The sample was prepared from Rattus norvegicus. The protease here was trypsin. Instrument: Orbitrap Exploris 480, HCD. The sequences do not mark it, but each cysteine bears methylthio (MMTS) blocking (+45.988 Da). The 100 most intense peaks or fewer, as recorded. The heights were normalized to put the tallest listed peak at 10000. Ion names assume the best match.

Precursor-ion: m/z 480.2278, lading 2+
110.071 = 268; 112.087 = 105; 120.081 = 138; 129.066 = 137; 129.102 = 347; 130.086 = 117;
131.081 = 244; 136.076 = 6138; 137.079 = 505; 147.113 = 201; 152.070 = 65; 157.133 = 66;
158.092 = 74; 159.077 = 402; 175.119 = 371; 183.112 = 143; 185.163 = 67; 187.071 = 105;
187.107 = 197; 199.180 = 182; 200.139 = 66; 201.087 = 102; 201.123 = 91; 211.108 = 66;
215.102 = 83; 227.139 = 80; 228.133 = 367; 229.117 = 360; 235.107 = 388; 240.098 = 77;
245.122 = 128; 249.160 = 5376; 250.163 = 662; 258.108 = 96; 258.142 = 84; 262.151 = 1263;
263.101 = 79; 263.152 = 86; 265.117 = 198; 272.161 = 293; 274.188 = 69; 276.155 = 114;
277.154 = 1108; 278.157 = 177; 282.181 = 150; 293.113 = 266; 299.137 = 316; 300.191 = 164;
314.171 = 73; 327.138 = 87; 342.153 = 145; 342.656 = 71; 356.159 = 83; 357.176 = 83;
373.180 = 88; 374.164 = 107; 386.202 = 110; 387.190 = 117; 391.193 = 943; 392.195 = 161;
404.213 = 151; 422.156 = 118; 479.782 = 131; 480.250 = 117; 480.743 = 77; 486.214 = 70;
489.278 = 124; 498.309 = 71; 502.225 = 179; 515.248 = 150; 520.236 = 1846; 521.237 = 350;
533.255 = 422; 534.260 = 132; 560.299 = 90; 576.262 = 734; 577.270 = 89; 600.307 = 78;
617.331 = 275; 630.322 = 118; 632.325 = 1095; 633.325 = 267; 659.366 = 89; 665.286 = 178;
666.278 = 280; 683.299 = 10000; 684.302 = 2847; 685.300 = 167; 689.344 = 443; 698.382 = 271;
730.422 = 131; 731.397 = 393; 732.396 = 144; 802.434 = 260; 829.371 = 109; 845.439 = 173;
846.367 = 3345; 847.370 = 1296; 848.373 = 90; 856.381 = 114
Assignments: 112.087 immonium R-NH3, 136.076 immonium Y, 137.079 immonium Y iso1, 158.092 y1-NH3+, 175.119 y1+, 245.122 y2-NH3+, 249.160 a2+, 250.163 a2+ iso1, 262.151 y2+, 263.152 y2+ iso1, 265.117 int YE-CO, 277.154 b2+, 278.157 b2+ iso1, 293.113 int YE, 342.153 y5++, 342.656 y5++ iso1, 373.180 y3-H2O+, 374.164 y3-NH3+, 391.193 y3+, 392.195 y3+ iso1, 422.156 int YEE, 502.225 y4-H2O+, 520.236 y4+, 521.237 y4+ iso1, 665.286 y5-H2O+, 666.278 y5-NH3+, 683.299 y5+, 684.302 y5+ iso1, 685.300 y5+ iso2, 846.367 y6+, 847.370 y6+ iso1, 848.373 y6+ iso2
Candidates, best first:
- LYYEESR (confidence 99%)
Molecular formula: C43H62N10O15
Calculated mass: 958.4396 Da
Mass error: +1.5 ppm
Intensity explained: 75%
Cleavages seen: 6 of 6
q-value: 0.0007
Precursor neutral mass: 958.441 Da
Order not fixed by the main ion series: none